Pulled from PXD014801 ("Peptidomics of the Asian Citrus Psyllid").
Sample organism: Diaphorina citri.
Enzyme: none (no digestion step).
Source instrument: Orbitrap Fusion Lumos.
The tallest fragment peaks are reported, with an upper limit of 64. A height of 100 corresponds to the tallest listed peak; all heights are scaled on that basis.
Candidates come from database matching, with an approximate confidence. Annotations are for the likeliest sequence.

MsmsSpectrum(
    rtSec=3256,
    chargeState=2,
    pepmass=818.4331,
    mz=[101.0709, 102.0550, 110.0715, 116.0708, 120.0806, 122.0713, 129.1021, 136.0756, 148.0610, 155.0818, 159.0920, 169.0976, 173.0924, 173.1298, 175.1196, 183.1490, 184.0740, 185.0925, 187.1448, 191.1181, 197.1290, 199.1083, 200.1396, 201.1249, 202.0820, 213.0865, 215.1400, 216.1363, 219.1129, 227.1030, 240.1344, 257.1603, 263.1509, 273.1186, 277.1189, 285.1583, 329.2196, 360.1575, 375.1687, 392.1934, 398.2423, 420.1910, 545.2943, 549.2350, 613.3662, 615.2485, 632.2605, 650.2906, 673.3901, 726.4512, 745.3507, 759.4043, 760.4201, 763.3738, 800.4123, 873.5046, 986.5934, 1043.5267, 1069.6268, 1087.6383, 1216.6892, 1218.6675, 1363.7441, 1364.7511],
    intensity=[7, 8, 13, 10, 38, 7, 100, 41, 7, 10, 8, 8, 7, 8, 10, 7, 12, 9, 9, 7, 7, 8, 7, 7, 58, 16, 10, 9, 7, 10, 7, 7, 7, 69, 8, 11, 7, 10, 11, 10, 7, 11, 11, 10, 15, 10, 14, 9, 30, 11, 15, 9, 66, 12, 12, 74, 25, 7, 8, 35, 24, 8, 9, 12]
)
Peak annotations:
148.0610	y1 +E
545.2943	y6
673.3901	y7 +K
760.4201	y8 +S
873.5046	y9 +I
986.5934	y10 +I
1087.6383	y11 +T
1216.6892	y12 +E
1363.7441	y13 +F
202.0820	b2 +SN
273.1186	b3 +A
420.1910	b4 +F
549.2350	b5 +E
650.2906	b6 +T
763.3738	b7 +I
1069.6268	y11-H2O
184.0740	b2-H2O
632.2605	b6-H2O
745.3507	b7-H2O
392.1934	a4
173.1298	internal IS-CO
187.1448	internal TI-CO
191.1181	internal AF-CO
197.1290	internal TI-H2O
201.1249	internal IS
215.1400	internal TI
216.1363	internal SK
219.1129	internal AF
277.1189	internal FE
285.1583	internal LGGG
329.2196	internal ISK
102.0550	imm(E)
120.0806	imm(F)
1364.7511	y13 isotope
Rank 1: SNAFETIISKLGGGLE
Chance of being right: 99%
Theoretical neutral mass: 1634.8516 Da | Cleavages seen: 10 of 15 | From protein: Cysteine proteinase CG12163 (LOC103509189, A0A1S4EBS6) | Organism: Diaphorina citri | Neutral mass: 1634.852 Da | Residues whose order the peaks leave open: S1-N2, L11-L15